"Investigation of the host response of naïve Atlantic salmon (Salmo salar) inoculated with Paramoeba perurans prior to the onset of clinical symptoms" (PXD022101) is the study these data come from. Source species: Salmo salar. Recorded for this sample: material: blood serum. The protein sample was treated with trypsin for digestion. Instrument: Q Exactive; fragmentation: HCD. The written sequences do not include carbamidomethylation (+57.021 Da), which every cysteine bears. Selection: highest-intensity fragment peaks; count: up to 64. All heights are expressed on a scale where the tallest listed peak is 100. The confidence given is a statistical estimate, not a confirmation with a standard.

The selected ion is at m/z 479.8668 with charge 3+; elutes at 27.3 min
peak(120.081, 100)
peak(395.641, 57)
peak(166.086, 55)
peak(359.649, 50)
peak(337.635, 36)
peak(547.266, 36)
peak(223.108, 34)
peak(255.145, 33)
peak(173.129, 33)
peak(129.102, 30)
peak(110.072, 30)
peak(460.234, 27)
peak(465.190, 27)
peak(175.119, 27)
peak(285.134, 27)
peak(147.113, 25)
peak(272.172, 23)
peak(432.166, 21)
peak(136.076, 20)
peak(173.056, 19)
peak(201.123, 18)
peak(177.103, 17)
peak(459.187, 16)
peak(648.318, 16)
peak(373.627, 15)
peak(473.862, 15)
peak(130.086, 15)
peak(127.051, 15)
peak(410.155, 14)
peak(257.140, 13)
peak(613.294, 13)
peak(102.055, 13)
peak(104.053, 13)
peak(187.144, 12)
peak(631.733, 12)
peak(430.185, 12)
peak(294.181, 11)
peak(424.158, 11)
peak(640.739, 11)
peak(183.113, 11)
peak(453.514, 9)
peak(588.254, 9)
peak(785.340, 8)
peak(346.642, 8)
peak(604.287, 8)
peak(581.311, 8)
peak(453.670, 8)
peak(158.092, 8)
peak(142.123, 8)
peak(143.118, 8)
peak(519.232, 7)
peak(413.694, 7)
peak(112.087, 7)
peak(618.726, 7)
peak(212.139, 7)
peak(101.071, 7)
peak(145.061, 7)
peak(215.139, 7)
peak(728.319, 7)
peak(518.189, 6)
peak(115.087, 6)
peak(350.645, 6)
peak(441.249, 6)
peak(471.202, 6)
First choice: LTQYMDTSGMPR, carrying a calcium ion in place of two protons (+37.947 Da) at an undetermined site
Estimated confidence: probable, 90%
Observed mass: 1436.579 Da
Assigned peaks:
peak(120.081, 100) <?>
peak(395.641, 57) <?>
peak(166.086, 55) <?>
peak(359.649, 50) <?>
peak(337.635, 36) <?>
peak(547.266, 36) <y5>
peak(223.108, 34) <?>
peak(255.145, 33) <y2-17>
peak(173.129, 33) <?>
peak(129.102, 30) <?>
peak(110.072, 30) <?>
peak(460.234, 27) <y4>
peak(465.190, 27) <?>
peak(175.119, 27) <y1>
peak(285.134, 27) <?>
peak(147.113, 25) <?>
peak(272.172, 23) <y2>
peak(432.166, 21) <?>
peak(136.076, 20) <Imm-Y>
peak(173.056, 19) <?>
peak(201.123, 18) <?>
peak(177.103, 17) <?>
peak(459.187, 16) <?>
peak(648.318, 16) <y6>
peak(373.627, 15) <?>
peak(473.862, 15) <parent-18^3>
peak(130.086, 15) <?>
peak(127.051, 15) <?>
peak(410.155, 14) <?>
peak(257.140, 13) <?>
peak(613.294, 13) <?>
peak(102.055, 13) <?>
peak(104.053, 13) <Imm-M>
peak(187.144, 12) <a2>
peak(631.733, 12) <?>
peak(430.185, 12) <?>
peak(294.181, 11) <?>
peak(424.158, 11) <?>
peak(640.739, 11) <?>
peak(183.113, 11) <?>
peak(453.514, 9) <?>
peak(588.254, 9) <?>
peak(785.340, 8) <?>
peak(346.642, 8) <?>
peak(604.287, 8) <?>
peak(581.311, 8) <?>
peak(453.670, 8) <?>
peak(158.092, 8) <y1-17>
peak(142.123, 8) <?>
peak(143.118, 8) <?>
peak(519.232, 7) <?>
peak(413.694, 7) <?>
peak(112.087, 7) <Imm-R-17>
peak(618.726, 7) <?>
peak(212.139, 7) <?>
peak(101.071, 7) <Imm-Q>
peak(145.061, 7) <?>
peak(215.139, 7) <b2>
peak(728.319, 7) <?>
peak(518.189, 6) <?>
peak(115.087, 6) <?>
peak(350.645, 6) <?>
peak(441.249, 6) <?>
peak(471.202, 6) <?>